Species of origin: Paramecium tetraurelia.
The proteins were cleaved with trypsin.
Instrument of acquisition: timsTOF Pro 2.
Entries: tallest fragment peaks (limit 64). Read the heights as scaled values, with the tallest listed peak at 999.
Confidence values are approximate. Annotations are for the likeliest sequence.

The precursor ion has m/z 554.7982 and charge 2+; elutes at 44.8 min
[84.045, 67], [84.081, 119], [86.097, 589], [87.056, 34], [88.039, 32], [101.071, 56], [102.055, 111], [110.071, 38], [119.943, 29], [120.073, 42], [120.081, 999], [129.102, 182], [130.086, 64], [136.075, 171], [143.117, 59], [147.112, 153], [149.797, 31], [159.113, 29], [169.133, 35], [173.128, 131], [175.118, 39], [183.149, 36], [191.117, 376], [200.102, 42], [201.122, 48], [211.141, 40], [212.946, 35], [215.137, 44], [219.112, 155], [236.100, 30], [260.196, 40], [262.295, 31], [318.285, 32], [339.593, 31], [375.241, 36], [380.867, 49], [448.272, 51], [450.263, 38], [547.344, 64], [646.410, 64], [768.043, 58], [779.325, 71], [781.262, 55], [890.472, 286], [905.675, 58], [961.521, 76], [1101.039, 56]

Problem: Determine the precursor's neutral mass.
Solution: Using (m/z − 1.00728) × 2, the mass is 1107.582 Da.

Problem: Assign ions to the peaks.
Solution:
ion	m/z
y1 +K	147.11
y2 +I	260.20
y4 +ST	448.27
y5 +V	547.34
y6 +V	646.41
y8 +DE	890.47
y9 +A	961.52
b2 +FA	219.11
y1-H2O	129.10
y1-NH3	130.09
a2	191.12
internal TI	215.14
immonium E-H2O	84.05
immonium K-NH3	84.08
immonium L/I	86.10
immonium D	88.04
immonium E	102.06
immonium F	120.08

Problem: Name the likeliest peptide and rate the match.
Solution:
1) FADEVVSTIK [99%]

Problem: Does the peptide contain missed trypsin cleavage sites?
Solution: The peptide contains none.

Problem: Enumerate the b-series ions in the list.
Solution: b2.

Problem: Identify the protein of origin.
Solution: Ketoreductase domain-containing protein (GSPATT00006270001, A0C4Q4), residues 53 to 62.

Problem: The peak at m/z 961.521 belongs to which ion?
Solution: m/z 961.521 is y9: the last 9 residues (ADEVVSTIK), charge 1+.